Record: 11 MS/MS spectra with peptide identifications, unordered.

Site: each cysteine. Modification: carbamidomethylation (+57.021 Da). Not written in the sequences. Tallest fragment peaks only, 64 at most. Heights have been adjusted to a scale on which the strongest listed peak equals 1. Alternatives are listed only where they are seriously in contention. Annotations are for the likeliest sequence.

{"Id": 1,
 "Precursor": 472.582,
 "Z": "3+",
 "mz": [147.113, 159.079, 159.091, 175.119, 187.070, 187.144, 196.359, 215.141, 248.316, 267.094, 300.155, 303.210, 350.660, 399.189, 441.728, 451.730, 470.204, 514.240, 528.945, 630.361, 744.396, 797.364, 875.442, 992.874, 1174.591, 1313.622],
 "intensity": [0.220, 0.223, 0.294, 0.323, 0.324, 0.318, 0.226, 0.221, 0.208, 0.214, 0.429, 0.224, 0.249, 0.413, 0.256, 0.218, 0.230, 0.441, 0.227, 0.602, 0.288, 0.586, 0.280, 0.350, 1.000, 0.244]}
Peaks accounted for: 147.113 -> y1, 303.210 -> y2, 630.361 -> y5, 744.396 -> y6, 875.442 -> y7, 1174.591 -> y10, 300.155 -> LGE internal
Possible peptides:
  GALGELMNPETRK [0.99]
Formula: C59H102N18O20S
Bond coverage: 6 of 12
Organism: Caenorhabditis elegans

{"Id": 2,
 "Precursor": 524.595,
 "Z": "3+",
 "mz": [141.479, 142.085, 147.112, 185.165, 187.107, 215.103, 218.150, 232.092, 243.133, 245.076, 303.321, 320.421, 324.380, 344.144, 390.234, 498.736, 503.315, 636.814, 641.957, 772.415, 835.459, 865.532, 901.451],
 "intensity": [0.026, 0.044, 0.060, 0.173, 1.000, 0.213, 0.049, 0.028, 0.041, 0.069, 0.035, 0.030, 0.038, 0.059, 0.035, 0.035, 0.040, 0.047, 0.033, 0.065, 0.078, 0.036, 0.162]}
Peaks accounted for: 147.112 -> y1, 218.150 -> y2, 772.415 -> y7, 901.451 -> y8, 215.103 -> b2, 344.144 -> b3, 187.107 -> a2, 243.133 -> LE internal, 245.076 -> ED internal
Possible peptides:
  DVEDVLEAAHQFAK [0.90]
Formula: C69H106N18O24
Bond coverage: 6 of 13
Organism: Caenorhabditis elegans

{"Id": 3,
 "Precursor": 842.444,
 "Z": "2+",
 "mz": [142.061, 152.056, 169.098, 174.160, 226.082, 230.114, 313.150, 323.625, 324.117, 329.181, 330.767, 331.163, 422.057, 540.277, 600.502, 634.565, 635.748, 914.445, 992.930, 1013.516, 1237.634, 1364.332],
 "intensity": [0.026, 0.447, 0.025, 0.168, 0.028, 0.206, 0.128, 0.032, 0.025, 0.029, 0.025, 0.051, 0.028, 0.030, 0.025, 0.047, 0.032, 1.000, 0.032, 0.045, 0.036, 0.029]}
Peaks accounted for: 914.445 -> y8, 1013.516 -> y9, 230.114 -> b2, 331.163 -> b3, 1237.634 -> y11-NH3, 313.150 -> b3-H2O, 540.277 -> b5-H2O, 329.181 -> QTV internal
Possible peptides:
  TQTVQIVPPLSDEEK [0.90]
Formula: C73H122N18O27
Bond coverage: 4 of 14
Organism: Caenorhabditis elegans

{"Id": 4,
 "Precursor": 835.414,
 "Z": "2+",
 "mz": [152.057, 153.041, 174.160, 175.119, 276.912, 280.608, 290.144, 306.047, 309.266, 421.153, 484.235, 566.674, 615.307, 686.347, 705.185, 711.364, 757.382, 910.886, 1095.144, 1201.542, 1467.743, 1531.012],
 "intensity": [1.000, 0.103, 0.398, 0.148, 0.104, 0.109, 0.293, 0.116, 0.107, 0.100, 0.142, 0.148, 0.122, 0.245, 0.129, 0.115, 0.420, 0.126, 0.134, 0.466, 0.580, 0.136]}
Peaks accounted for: 175.119 -> y1, 290.144 -> y2, 615.307 -> y5, 686.347 -> y6, 757.382 -> y7, 1467.743 -> y14
Possible peptides:
  MAPGSLENLAAPIDDR [0.90]
Formula: C70H116N20O25S
Bond coverage: 6 of 15
Organism: Caenorhabditis elegans

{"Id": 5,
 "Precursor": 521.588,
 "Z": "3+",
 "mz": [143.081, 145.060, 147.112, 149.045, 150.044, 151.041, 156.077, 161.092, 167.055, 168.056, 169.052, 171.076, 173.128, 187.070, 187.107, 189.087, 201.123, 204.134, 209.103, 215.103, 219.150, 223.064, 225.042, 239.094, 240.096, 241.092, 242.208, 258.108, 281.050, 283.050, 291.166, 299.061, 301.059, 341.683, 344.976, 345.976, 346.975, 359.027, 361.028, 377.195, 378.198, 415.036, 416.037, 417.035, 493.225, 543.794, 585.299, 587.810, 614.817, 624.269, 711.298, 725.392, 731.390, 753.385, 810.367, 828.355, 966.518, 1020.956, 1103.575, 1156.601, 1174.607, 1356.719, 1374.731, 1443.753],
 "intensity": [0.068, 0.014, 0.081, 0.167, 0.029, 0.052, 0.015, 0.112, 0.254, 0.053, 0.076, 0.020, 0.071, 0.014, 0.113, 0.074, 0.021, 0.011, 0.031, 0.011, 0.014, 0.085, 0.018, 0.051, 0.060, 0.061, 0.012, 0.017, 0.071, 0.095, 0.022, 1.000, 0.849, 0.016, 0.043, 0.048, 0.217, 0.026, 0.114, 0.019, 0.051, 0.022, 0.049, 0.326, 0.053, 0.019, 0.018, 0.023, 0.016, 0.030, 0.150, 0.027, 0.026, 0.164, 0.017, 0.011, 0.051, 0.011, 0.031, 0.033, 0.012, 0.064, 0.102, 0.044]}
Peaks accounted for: 147.112 -> y1, 204.134 -> y2, 291.166 -> y3, 378.198 -> y4, 493.225 -> y5, 624.269 -> y6, 711.298 -> y7, 810.367 -> y8, 585.299 -> b5, 341.683 -> b6^2, 753.385 -> b7, 377.195 -> b7^2, 187.107 -> y2-NH3, 725.392 -> a7
Possible peptides:
  LGREEPAVSMDSSGK [0.90]
Formula: C63H107N19O25S
Bond coverage: 10 of 14
Organism: Caenorhabditis elegans

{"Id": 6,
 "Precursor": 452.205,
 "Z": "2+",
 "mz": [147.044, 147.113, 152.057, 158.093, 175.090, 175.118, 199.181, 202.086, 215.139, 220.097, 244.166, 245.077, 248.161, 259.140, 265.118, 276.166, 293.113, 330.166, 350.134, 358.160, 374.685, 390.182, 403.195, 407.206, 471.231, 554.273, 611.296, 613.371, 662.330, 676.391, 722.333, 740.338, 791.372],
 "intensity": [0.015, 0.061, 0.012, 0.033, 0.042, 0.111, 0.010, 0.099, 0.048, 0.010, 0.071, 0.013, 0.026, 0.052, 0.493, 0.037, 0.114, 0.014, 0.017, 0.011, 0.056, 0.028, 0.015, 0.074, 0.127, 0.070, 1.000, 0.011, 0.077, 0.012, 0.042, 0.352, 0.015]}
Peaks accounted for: 175.118 -> y1, 276.166 -> y2, 407.206 -> y3, 554.273 -> y4, 611.296 -> y5, 740.338 -> y6, 293.113 -> b2, 350.134 -> b3, 158.093 -> y1-NH3, 259.140 -> y2-NH3, 390.182 -> y3-NH3, 722.333 -> y6-H2O, 265.118 -> a2
Possible peptides:
  YEGFMTR [0.99]
Formula: C40H58N10O12S
Bond coverage: 6 of 6
Organism: Caenorhabditis elegans

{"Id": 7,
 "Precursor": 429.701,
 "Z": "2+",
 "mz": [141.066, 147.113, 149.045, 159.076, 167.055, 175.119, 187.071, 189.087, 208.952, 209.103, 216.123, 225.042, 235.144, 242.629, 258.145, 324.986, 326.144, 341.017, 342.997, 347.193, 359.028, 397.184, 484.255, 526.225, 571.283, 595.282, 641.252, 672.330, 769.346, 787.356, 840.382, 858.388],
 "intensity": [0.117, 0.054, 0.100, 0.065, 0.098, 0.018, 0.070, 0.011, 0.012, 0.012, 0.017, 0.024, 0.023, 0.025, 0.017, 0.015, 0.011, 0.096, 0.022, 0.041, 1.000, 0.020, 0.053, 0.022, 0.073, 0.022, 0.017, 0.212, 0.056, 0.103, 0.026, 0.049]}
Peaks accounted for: 147.113 -> y1, 347.193 -> y3, 484.255 -> y4, 242.629 -> y4^2, 571.283 -> y5, 672.330 -> y6, 787.356 -> y7, 187.071 -> b2, 258.145 -> y2-H2O, 769.346 -> y7-H2O, 159.076 -> a2, 326.144 -> TSH internal, 397.184 -> TSHA internal
Possible peptides:
  ADTSHAEK [0.99]
Formula: C34H55N11O15
Bond coverage: 6 of 7
Organism: Caenorhabditis elegans

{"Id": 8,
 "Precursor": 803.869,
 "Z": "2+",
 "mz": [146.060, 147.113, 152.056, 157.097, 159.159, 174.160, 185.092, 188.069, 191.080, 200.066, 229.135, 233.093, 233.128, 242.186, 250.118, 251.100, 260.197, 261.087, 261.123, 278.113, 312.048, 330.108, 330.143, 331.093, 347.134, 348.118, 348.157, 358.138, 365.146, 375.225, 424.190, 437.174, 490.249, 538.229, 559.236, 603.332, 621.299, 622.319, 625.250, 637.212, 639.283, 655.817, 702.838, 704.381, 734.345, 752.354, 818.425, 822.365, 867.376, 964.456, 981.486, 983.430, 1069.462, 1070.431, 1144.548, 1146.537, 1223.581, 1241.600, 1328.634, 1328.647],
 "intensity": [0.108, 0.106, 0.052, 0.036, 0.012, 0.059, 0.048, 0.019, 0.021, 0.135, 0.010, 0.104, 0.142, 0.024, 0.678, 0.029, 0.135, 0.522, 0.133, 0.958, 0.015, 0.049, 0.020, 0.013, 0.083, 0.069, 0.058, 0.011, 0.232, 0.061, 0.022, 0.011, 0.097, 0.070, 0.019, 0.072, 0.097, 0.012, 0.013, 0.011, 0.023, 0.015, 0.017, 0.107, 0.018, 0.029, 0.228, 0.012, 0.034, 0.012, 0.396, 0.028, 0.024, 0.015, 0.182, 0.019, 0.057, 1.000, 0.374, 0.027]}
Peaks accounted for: 147.113 -> y1, 260.197 -> y2, 375.225 -> y3, 490.249 -> y4, 603.332 -> y5, 704.381 -> y6, 818.425 -> y7, 981.486 -> y8, 1144.548 -> y9, 1241.600 -> y10, 621.299 -> y10^2, 1328.634 -> y11, 278.113 -> b2, 365.146 -> b3, 242.186 -> y2-H2O, 964.456 -> y8-NH3, 1223.581 -> y10-H2O, 655.817 -> y11-H2O^2, 261.087 -> b2-NH3, 347.134 -> b3-H2O, 348.118 -> b3-NH3, 250.118 -> a2, 157.097 -> SP-CO internal, 185.092 -> SP internal, 233.093 -> YS-H2O internal, 233.128 -> PY-CO internal, 251.100 -> YS internal, 261.123 -> PY internal, 330.143 -> YSP-H2O internal, 348.157 -> YSP internal, 538.229 -> PYYN internal, 752.354 -> PYYNTI internal
Possible peptides:
  NYSPYYNTIDDLK as its M+1 isotope [0.90]
Formula: C73H104N16O25
Bond coverage: 11 of 12

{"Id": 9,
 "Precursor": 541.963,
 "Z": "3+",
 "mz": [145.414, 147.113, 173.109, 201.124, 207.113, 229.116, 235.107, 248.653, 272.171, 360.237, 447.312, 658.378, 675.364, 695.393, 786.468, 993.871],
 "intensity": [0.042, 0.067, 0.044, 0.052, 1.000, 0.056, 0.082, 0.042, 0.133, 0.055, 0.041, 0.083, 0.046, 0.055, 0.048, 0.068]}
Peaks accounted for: 147.113 -> y1, 658.378 -> y6, 786.468 -> y7, 695.393 -> y13^2, 235.107 -> b2, 207.113 -> a2, 201.124 -> VT internal
Possible peptides:
  SFASFANLKPDVTVK [0.90]
Formula: C75H118N18O22
Bond coverage: 4 of 14
Organism: Caenorhabditis elegans

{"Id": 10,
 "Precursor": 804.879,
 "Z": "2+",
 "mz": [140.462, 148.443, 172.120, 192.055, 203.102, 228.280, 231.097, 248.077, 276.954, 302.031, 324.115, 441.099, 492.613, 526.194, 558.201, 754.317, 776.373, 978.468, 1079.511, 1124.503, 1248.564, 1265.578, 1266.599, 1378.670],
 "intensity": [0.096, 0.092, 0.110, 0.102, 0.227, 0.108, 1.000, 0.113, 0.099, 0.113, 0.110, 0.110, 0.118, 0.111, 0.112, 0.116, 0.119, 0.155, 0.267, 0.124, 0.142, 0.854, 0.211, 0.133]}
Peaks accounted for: 978.468 -> y8, 1079.511 -> y9, 1265.578 -> y11, 1378.670 -> y12, 231.097 -> b2, 1248.564 -> y11-NH3, 203.102 -> a2
Possible peptides:
  TEIGETSEFQQSPR [0.90]
Formula: C67H105N19O27
Bond coverage: 4 of 13
Organism: Caenorhabditis elegans

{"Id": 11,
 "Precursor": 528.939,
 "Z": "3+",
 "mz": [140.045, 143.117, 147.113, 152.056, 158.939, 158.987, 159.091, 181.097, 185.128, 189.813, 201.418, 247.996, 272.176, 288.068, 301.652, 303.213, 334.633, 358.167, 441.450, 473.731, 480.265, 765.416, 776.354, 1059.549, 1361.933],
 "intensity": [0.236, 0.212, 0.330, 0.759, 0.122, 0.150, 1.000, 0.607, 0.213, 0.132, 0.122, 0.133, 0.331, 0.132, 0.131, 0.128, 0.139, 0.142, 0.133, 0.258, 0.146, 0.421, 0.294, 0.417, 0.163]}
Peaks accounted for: 147.113 -> y1, 303.213 -> y2, 776.354 -> y6, 473.731 -> y8^2, 1059.549 -> y9, 159.091 -> immonium W
Possible peptides:
  EPLWIAVNDEDRK [0.90]
Formula: C70H109N19O23
Bond coverage: 5 of 12
Organism: Caenorhabditis elegans

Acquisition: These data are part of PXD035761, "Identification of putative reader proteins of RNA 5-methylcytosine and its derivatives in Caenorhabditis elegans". Taxonomy: Caenorhabditis elegans. Peptides were generated by digestion with trypsin. Data acquired on Q Exactive. The peak lists were processed by MaxQuant, which moves fragments of known charge to their 1+ m/z.